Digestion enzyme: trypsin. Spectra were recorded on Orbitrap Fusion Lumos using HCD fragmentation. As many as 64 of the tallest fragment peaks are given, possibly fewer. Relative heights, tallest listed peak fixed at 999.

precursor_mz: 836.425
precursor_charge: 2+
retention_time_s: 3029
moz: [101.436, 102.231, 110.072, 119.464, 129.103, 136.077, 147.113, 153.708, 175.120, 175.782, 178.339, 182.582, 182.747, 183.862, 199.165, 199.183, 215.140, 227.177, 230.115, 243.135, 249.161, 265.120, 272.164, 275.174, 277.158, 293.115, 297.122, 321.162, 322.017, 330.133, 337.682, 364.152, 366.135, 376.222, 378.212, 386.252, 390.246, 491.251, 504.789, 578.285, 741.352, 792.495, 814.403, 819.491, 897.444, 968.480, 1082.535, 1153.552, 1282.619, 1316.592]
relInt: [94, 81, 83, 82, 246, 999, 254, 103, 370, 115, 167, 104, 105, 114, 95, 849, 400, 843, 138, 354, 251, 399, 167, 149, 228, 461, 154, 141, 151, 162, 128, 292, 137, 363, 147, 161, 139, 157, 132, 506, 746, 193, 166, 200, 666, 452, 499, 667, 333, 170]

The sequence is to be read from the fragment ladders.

Charge 2+ and m/z 836.425 put the neutral mass of the precursor at 1670.835 Da.

Stepping through the y ions from the C-terminus, beginning from water plus a proton (19.018):
y1 147.113: +128.095 = K
y2 275.174: +128.061 = Q
y3 376.222: +101.048 = T
y4 491.251: +115.029 = D
y5 578.285: +87.034 = S
y6 741.352: +163.067 = Y
y(n) 897.444: +156.092 = tentatively R, or G + V, order unknown
y(n) 968.480: +71.036 = A
y(n) 1082.535: +114.055 = N
y(n) 1153.552: +71.017 = A
From the last y ion to the whole peptide (MH+): 518.29 = unidentified residues

From the N-terminus, the b series, with one proton (1.007) as its origin:
b2 227.177: +226.170 = possibly L/I + L/I
b3 390.246: +163.069 = Y

The complement of y 1153.552 lies 129.05 from b 390.246: E

Together the steps give (226.170 Da)YEANA(156.092 Da)YSDTQK, with each open stretch written as its mass.

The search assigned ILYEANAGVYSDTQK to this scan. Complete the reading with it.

The gap of 226.170 is IL, calculated 226.168.
The gap of 156.092 is GV, calculated 156.090.
Its calculated mass is 1670.815 Da, and the precursor gives 1670.835.

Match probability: 99%
What each peak is: 129.103 [y1-H2O]; 136.077 [imm. Y]; 147.113 [y1]; 199.183 [a2]; 227.177 [b2]; 230.115 [int TQ]; 249.161 [int LY-CO]; 265.120 [int YE-CO]; 275.174 [y2]; 277.158 [int LY]; 293.115 [int YE]; 364.152 [int YEA]; 366.135 [int YSD]; 376.222 [y3]; 390.246 [b3]; 491.251 [y4]; 578.285 [y5]; 741.352 [y6]; 814.403 [b8-H2O]; 897.444 [y8]; 968.480 [y9]; 1082.535 [y10]; 1153.552 [y11]; 1282.619 [y12]